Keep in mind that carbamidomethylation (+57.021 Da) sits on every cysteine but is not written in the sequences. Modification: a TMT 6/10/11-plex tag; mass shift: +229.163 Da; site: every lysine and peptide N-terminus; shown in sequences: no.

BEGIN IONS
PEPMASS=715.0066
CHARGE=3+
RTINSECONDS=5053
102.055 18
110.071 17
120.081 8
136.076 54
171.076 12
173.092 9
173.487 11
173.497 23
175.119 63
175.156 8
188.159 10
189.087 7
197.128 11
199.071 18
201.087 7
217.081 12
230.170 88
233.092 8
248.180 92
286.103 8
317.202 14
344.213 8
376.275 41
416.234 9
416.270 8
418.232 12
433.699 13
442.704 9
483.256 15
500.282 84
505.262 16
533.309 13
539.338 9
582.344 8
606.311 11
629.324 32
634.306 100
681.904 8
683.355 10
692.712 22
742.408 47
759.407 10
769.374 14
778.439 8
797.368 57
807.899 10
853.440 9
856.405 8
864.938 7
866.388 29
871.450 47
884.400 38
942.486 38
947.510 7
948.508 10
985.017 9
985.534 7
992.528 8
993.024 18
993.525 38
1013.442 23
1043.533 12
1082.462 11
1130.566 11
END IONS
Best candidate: GMSEYSESTAEIEPVER
Match probability: 99%
Modifications: only the fixed ones
Calculated mass: 2141.9990 Da
Mass error: -0.5 ppm
Intensity explained: 65%
Bond coverage: 13 of 16
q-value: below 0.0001
Measured neutral mass: 2141.998 Da
Residues whose order the peaks leave open: G1-M2, P14-E16
Peak labels: 102.06 E immonium; 136.08 Y immonium; 171.08 int ST-H2O; 173.09 int TA; 175.12 y1; 189.09 int ST; 197.13 int PV; 199.07 int SE-H2O; 201.09 int AE; 217.08 int SE; 230.17 intact tag; 418.23 b2; 483.26 y4-NH3; 500.28 y4; 505.26 b3; 606.31 a4; 629.32 y5; 634.31 b4; 742.41 y6; 769.37 a5; 797.37 b5; 853.44 y7-H2O; 856.41 a6; 866.39 b6-H2O; 871.45 y7; 884.40 b6; 942.49 y8; 1013.44 b7; 1043.53 y9; 1082.46 b8-H2O; 1130.57 y10

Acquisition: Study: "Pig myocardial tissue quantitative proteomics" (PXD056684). Organism: Sus scrofa domesticus. Experimental condition: strain: Large White; material: myocardial tissue. For digestion, trypsin was used. Instrument: Orbitrap Fusion (fragmentation by HCD).